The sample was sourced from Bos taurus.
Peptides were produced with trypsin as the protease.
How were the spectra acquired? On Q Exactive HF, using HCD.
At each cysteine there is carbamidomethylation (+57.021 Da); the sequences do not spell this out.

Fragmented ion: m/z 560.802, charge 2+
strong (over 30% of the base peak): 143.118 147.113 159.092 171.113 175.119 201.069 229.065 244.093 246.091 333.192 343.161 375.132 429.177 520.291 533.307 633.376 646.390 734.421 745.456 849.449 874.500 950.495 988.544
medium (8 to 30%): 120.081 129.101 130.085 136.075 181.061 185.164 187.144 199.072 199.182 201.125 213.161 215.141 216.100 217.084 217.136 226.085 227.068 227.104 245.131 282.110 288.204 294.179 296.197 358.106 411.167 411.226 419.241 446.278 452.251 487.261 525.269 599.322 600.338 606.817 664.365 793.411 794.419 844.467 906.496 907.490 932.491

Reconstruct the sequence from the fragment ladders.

The precursor appears at m/z 560.802 with charge 2+; its neutral mass is 1119.589 Da.

y ladder, read from the C-terminal end, beginning with water plus a proton (19.018):
y1 175.119: +156.101 = R
y2 288.204: +113.085 = L/I
y3 419.241: +131.037 = M
y4 520.291: +101.050 = T
y5 633.376: +113.085 = L/I
y6 734.421: +101.045 = T
y7 849.449: +115.028 = D
y8 950.495: +101.046 = T
Final y -> MH+: 170.10 = possibly A + V, or G + L/I

From these steps alone: [gap 170.10]TDTLTMLR. L = Leu or Ile.

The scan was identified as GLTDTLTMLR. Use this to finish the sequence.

170.10: GL, 170.106 by calculation
Whole peptide: calculated 1119.596 Da, measured 1119.589.

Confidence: confident
Peaks accounted for: 143.12 a2+, 171.11 b2+, 175.12 y1+, 288.20 y2+, 419.24 y3+, 520.29 y4+, 633.38 y5+, 734.42 y6+, 849.45 y7+, 932.49 y8-H2O+, 950.50 y8+
Probably co-isolated: MNEVISLWK, charge 2, m/z 560.30; its peaks: 147.11 y1+, 246.09 b2+, 333.19 y2+, 375.13 b3+, 446.28 y3+, 533.31 y4+, 646.39 y5+, 745.46 y6+, 874.50 y7+, 988.54 y8+